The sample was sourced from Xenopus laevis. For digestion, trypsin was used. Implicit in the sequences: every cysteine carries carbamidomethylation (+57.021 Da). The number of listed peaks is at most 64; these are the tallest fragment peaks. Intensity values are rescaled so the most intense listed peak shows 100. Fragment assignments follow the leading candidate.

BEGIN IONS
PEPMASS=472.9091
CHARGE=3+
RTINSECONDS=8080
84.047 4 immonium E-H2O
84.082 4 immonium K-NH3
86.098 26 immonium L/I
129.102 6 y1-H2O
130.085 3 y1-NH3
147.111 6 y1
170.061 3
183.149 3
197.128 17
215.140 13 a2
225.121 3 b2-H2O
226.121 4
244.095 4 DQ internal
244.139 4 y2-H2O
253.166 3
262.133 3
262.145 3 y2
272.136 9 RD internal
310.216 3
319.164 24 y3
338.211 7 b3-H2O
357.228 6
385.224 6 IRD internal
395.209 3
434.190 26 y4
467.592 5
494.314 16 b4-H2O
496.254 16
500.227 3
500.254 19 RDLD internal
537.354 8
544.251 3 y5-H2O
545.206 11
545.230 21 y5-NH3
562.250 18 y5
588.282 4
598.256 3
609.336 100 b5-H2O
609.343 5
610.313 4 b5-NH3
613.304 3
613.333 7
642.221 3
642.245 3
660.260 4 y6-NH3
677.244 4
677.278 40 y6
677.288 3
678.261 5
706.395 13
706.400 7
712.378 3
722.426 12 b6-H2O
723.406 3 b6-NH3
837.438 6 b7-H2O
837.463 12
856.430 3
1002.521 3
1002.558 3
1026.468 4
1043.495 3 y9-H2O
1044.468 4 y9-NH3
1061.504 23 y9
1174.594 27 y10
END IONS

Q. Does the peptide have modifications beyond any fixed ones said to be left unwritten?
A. No, nothing to report.

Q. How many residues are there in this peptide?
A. Residues: 12.

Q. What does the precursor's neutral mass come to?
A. Mass (neutral) 1415.705 Da, computed as (m/z − 1.00728) × 3.

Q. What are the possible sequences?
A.
1) EIIRDLDQDGDK (99%)

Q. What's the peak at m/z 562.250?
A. m/z: 562.250 | Ion: y5 | Description: the last 5 residues (QDGDK), charge 1+

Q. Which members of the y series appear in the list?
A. y1, y2, y3, y4, y5, y6, y9 and y10.